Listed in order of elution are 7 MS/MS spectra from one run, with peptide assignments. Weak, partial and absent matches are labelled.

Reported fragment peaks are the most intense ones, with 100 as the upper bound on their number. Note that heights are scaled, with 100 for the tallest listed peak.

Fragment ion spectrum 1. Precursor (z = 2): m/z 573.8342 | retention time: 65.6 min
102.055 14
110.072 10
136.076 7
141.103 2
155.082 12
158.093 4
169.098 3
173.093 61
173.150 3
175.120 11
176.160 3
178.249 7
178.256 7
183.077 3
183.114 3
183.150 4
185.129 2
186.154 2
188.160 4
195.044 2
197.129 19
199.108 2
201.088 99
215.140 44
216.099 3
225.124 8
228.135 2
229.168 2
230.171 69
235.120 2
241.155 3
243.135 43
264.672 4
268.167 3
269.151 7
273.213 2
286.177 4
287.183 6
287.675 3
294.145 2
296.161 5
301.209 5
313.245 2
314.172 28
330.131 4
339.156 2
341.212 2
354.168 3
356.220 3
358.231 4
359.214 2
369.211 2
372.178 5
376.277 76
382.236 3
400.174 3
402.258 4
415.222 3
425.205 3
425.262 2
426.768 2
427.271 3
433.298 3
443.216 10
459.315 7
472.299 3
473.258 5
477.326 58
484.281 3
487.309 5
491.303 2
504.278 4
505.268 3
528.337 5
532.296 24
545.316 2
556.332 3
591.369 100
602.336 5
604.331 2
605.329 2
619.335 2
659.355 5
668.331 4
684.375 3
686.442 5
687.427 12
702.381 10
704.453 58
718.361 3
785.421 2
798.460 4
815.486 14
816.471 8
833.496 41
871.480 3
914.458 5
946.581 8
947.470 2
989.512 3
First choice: AEIELNTK(tmt)
Confidence: very strong
Next best: none
Annotated peaks:
m/z 376.277: y1
m/z 477.326: y2
m/z 591.369: y3
m/z 704.453: y4
m/z 833.496: y5
m/z 946.581: y6
m/z 201.088: b2
m/z 314.172: b3
m/z 443.216: b4
m/z 459.315: y2-H2O
m/z 686.442: y4-H2O
m/z 687.427: y4-NH3
m/z 815.486: y5-H2O
m/z 816.471: y5-NH3
m/z 183.077: b2-H2O
m/z 296.161: b3-H2O
m/z 425.205: b4-H2O
m/z 173.093: a2
m/z 286.177: a3
m/z 415.222: a4
m/z 215.140: int. EI-CO
m/z 216.099: int. NT
m/z 225.124: int. EI-H2O
m/z 228.135: int. LN
m/z 243.135: int. EI
m/z 354.168: int. EIE-H2O
m/z 356.220: int. IEL
m/z 372.178: int. EIE
m/z 102.055: imm. E
m/z 230.171: whole tag

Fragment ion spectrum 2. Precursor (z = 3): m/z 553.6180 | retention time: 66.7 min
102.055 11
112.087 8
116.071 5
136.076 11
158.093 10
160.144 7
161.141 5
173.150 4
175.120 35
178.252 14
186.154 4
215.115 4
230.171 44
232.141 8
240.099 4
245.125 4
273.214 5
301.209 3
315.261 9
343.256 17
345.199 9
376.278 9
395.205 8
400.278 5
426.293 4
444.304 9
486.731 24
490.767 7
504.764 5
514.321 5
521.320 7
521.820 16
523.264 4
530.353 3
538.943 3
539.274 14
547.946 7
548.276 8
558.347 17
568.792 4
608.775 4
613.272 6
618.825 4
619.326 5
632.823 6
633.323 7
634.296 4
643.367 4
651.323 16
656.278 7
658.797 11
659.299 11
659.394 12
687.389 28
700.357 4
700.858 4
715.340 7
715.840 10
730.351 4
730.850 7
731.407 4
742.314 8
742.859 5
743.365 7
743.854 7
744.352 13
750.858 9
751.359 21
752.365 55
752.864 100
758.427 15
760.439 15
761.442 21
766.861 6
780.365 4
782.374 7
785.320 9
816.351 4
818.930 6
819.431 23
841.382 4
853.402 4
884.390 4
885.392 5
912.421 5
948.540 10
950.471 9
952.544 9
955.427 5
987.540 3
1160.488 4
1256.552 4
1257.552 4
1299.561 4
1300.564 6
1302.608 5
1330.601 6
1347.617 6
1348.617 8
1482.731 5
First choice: (tmt)-ITNEAVEQQYGR and a sodium ion in place of a proton (+21.982 Da), position not fixed by the fragments
Confidence: strong
Next best: none
Annotated peaks:
m/z 175.120: y1
m/z 232.141: y2
m/z 395.205: y3
m/z 523.264: y4
m/z 651.323: y5
m/z 486.731: y8^2
m/z 658.797: y11^2
m/z 343.256: b1
m/z 444.304: b2
m/z 558.347: b3
m/z 687.389: b4
m/z 758.427: b5
m/z 158.093: y1-NH3
m/z 215.115: y2-NH3
m/z 634.296: y5-NH3
m/z 785.320: y6-NH3
m/z 884.390: y7-NH3
m/z 955.427: y8-NH3
m/z 1299.561: y11-NH3
m/z 426.293: b2-H2O
m/z 315.261: a1
m/z 530.353: a3
m/z 659.394: a4
m/z 547.946: p-NH3^3
m/z 102.055: imm. E
m/z 112.087: imm. R-NH3
m/z 136.076: imm. Y
m/z 230.171: whole tag
m/z 548.276: p-NH3^3+i
m/z 659.299: y11^2+i
m/z 885.392: y7-NH3+i
m/z 1300.564: y11-NH3+i

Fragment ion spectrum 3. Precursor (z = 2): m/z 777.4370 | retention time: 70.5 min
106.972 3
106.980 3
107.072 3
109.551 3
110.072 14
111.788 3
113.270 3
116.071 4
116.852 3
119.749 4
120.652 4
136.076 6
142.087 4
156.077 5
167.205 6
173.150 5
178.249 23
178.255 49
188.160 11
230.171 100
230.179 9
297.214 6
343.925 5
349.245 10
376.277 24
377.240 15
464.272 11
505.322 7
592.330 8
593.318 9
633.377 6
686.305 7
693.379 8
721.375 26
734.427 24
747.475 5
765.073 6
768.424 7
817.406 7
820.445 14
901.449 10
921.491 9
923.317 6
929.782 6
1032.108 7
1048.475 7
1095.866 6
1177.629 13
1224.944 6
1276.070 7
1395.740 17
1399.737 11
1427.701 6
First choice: (tmt)-FSQ(deam)QVTQEK(tmt)
Confidence: weak
Next best: (tmt)-FSQQ(deam)VTQEK(tmt) (weak)
Annotated peaks for the first candidate:
m/z 376.277: y1
m/z 505.322: y2
m/z 633.377: y3
m/z 734.427: y4
m/z 1177.629: y8
m/z 377.240: b1
m/z 464.272: b2
m/z 593.318: b3
m/z 721.375: b4
m/z 820.445: b5
m/z 921.491: b6
m/z 349.245: a1
m/z 693.379: a4
m/z 768.424: p-H2O^2
m/z 230.171: whole tag

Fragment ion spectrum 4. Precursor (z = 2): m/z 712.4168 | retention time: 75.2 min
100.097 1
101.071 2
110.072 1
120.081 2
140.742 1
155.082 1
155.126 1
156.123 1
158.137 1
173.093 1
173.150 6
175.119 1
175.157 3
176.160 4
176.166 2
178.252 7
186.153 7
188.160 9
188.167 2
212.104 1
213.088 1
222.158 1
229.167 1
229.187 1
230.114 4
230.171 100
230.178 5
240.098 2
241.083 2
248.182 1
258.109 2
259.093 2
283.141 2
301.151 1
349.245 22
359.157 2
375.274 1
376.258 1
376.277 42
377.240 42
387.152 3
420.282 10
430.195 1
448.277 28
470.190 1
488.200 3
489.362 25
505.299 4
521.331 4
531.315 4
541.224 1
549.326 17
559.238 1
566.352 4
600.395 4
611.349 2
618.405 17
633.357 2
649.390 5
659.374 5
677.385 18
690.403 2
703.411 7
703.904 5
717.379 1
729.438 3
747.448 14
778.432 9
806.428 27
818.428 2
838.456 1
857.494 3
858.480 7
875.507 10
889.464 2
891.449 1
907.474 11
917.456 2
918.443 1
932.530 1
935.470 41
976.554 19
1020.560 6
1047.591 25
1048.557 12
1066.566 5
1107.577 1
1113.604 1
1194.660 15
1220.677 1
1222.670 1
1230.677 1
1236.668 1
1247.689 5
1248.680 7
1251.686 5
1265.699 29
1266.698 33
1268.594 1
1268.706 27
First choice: (tmt)-FATQEQ(deam)IK(tmt)
Confidence: very strong
Next best: none
Annotated peaks:
m/z 376.277: y1
m/z 489.362: y2
m/z 618.405: y3
m/z 747.448: y4
m/z 875.507: y5
m/z 976.554: y6
m/z 1047.591: y7
m/z 377.240: b1
m/z 448.277: b2
m/z 549.326: b3
m/z 677.385: b4
m/z 806.428: b5
m/z 935.470: b6
m/z 1048.557: b7
m/z 600.395: y3-H2O
m/z 729.438: y4-H2O
m/z 857.494: y5-H2O
m/z 858.480: y5-NH3
m/z 531.315: b3-H2O
m/z 659.374: b4-H2O
m/z 917.456: b6-H2O
m/z 918.443: b6-NH3
m/z 349.245: a1
m/z 420.282: a2
m/z 521.331: a3
m/z 649.390: a4
m/z 778.432: a5
m/z 907.474: a6
m/z 1020.560: a7
m/z 703.411: p-H2O^2
m/z 703.904: p-NH3^2
m/z 155.082: int. AT-H2O
m/z 173.093: int. AT
m/z 212.104: int. TQ-H2O
m/z 230.114: int. TQ
m/z 240.098: int. QE-H2O
m/z 241.083: int. EQ(deam)-H2O
m/z 258.109: int. QE
m/z 259.093: int. EQ(deam)
m/z 283.141: int. ATQ-H2O
m/z 301.151: int. ATQ
m/z 359.157: int. TQE
m/z 387.152: int. QEQ(deam)
m/z 430.195: int. ATQE
m/z 488.200: int. TQEQ(deam)
m/z 101.071: imm. Q
m/z 120.081: imm. F
m/z 230.171: whole tag

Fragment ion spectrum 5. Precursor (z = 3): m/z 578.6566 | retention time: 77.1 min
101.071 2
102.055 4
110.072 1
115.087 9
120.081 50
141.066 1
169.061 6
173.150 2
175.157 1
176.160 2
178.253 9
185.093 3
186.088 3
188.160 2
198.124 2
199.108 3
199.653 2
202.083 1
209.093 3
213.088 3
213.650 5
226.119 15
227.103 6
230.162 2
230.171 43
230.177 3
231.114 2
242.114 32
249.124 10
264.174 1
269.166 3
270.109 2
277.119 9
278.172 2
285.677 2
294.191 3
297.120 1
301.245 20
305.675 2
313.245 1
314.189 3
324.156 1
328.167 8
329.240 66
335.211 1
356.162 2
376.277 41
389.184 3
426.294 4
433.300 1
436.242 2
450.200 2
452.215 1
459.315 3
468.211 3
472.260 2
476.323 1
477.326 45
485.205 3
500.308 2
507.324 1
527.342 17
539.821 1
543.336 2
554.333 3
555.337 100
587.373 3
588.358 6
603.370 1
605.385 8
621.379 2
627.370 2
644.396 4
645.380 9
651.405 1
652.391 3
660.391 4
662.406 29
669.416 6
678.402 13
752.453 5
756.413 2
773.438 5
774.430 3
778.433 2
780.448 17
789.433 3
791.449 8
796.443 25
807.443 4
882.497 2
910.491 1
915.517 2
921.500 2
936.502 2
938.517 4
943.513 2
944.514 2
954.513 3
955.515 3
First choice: (tmt)-VPEP(ox)QFEGQTK(tmt)
Confidence: weak
Next best: none
Annotated peaks:
m/z 376.277: y1
m/z 477.326: y2
m/z 605.385: y3
m/z 662.406: y4
m/z 791.449: y5
m/z 938.517: y6
m/z 329.240: b1
m/z 426.294: b2
m/z 555.337: b3
m/z 796.443: b5
m/z 943.513: b6
m/z 459.315: y2-H2O
m/z 230.162: y2-H2O^2
m/z 587.373: y3-H2O
m/z 588.358: y3-NH3
m/z 294.191: y3-H2O^2
m/z 644.396: y4-H2O
m/z 645.380: y4-NH3
m/z 773.438: y5-H2O
m/z 774.430: y5-NH3
m/z 921.500: y6-NH3
m/z 778.433: b5-H2O
m/z 301.245: a1
m/z 527.342: a3
m/z 915.517: a6
m/z 186.088: int. GQ
m/z 199.108: int. PE-CO
m/z 209.093: int. PE-H2O
m/z 227.103: int. PE
m/z 242.114: int. P(ox)Q
m/z 249.124: int. FE-CO
m/z 277.119: int. FE
m/z 389.184: int. P(ox)QF
m/z 468.211: int. PEP(ox)Q
m/z 101.071: imm. Q
m/z 102.055: imm. E
m/z 120.081: imm. F
m/z 230.171: whole tag
m/z 944.514: b6+i

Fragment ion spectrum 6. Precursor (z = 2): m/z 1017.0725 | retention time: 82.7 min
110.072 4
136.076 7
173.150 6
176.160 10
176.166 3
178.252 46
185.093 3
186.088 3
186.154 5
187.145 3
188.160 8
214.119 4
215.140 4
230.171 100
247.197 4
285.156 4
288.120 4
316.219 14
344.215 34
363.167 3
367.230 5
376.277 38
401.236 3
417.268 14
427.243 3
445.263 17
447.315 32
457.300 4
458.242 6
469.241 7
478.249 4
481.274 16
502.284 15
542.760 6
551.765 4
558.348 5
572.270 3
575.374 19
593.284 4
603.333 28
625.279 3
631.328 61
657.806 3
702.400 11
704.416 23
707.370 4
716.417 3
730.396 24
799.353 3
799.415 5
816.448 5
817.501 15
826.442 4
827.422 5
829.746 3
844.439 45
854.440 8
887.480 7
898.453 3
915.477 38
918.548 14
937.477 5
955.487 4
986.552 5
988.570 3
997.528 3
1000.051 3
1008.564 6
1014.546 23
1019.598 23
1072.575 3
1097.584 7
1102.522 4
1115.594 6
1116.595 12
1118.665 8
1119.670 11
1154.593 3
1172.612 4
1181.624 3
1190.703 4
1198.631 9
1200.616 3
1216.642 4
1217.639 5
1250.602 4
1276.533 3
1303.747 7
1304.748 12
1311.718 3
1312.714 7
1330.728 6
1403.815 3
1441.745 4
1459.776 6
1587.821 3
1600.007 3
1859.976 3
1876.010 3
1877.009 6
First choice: (tmt)-NTGEVNAVTTIEQAK(tmt)
Confidence: very strong
Next best: none
Annotated peaks:
m/z 376.277: y1
m/z 447.315: y2
m/z 575.374: y3
m/z 704.416: y4
m/z 817.501: y5
m/z 918.548: y6
m/z 1019.598: y7
m/z 1118.665: y8
m/z 1303.747: y10
m/z 344.215: b1
m/z 445.263: b2
m/z 502.284: b3
m/z 631.328: b4
m/z 730.396: b5
m/z 844.439: b6
m/z 915.477: b7
m/z 1014.546: b8
m/z 1115.594: b9
m/z 1216.642: b10
m/z 558.348: y3-NH3
m/z 898.453: b7-NH3
m/z 997.528: b8-NH3
m/z 1097.584: b9-H2O
m/z 1198.631: b10-H2O
m/z 1311.718: b11-H2O
m/z 1441.745: b12-NH3
m/z 316.219: a1
m/z 417.268: a2
m/z 603.333: a4
m/z 702.400: a5
m/z 816.448: a6
m/z 887.480: a7
m/z 986.552: a8
m/z 1008.564: p-NH3^2
m/z 186.088: int. NA
m/z 187.145: int. TI-CO
m/z 214.119: int. VN
m/z 215.140: int. TI
m/z 285.156: int. VNA
m/z 288.120: int. TGE
m/z 230.171: whole tag
m/z 1119.670: y8+i
m/z 1217.639: b10+i

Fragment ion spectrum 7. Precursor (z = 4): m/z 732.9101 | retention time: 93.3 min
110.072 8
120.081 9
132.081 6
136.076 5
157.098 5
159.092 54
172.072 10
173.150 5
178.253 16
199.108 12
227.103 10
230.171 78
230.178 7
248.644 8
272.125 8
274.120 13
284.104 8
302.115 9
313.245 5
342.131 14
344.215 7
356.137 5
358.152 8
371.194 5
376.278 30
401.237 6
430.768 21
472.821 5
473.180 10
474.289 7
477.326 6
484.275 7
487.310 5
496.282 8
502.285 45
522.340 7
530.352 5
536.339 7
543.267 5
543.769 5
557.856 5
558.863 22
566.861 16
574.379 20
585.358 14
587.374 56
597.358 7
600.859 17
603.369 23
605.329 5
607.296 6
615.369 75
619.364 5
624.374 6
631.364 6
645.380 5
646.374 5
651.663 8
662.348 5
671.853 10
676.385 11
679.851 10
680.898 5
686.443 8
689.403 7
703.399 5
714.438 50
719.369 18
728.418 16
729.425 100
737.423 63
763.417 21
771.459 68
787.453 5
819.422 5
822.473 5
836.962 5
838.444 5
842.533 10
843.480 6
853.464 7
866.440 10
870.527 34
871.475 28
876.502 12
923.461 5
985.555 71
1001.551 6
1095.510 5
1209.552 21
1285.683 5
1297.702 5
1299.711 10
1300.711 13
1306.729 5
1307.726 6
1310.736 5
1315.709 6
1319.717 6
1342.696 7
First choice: (tmt)-NGTIVGVDWNGIP(ox)EDATK(tmt)PNK(tmt)
Confidence: weak
Next best: (tmt)-NGTIVGVDWNGIPEDATK(tmt)P(ox)NK(tmt) (very weak)
Annotated peaks for the first candidate:
m/z 376.278: y1
m/z 587.374: y3
m/z 472.821: y4^2
m/z 558.863: y6^2
m/z 680.898: y8^2
m/z 737.423: y9^2
m/z 822.473: y11^2
m/z 344.215: b1
m/z 401.237: b2
m/z 502.285: b3
m/z 615.369: b4
m/z 714.438: b5
m/z 771.459: b6
m/z 870.527: b7
m/z 985.555: b8
m/z 1285.683: b10
m/z 1342.696: b11
m/z 728.418: y9-H2O^2
m/z 484.275: b3-H2O
m/z 597.358: b4-H2O
m/z 474.289: a3
m/z 686.443: a5
m/z 842.533: a7
m/z 157.098: int. VG
m/z 172.072: int. NG
m/z 272.125: int. GVD
m/z 274.120: int. DW-CO
m/z 302.115: int. DW
m/z 358.152: int. WNG
m/z 371.194: int. VGVD
m/z 473.180: int. DWNG
m/z 530.352: int. ATK(tmt)
m/z 645.380: int. DATK(tmt)
m/z 159.092: imm. W
m/z 230.171: whole tag

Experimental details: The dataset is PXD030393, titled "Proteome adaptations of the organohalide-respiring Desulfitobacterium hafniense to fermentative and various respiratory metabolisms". Source species: Desulfitobacterium hafniense DCB-2. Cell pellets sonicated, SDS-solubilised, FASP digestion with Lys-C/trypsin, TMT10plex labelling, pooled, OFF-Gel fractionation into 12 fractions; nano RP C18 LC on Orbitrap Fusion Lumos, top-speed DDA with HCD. The sample: strain: DCB-2; material: cells; extract: OFF-Gel peptide fraction; fraction: 02. Protease: trypsin. Instrument: Orbitrap Fusion Lumos; fragmentation: HCD.